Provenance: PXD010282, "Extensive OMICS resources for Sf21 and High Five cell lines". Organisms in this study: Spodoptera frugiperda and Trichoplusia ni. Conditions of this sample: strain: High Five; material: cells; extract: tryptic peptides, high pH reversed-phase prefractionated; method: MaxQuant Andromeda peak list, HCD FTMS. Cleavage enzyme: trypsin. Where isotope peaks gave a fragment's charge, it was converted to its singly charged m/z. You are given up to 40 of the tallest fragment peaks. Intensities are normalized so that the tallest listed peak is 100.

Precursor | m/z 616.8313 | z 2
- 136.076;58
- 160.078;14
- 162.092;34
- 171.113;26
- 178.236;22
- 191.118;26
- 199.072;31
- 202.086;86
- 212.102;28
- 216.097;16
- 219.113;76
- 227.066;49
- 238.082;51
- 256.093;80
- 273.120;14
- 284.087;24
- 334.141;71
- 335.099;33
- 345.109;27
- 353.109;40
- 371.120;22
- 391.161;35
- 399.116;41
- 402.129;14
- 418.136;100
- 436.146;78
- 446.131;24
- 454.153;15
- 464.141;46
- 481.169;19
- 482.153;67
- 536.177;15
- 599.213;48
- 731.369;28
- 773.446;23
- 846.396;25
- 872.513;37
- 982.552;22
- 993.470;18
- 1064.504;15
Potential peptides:
- MTQVEVILGDK (prob. 0.60)
- anything else (prob. 0.40)
Measured neutral mass: 1231.648 Da
Peak assignments: 773.446 (y7) | 872.513 (y8) | 982.552 (y9-H2O)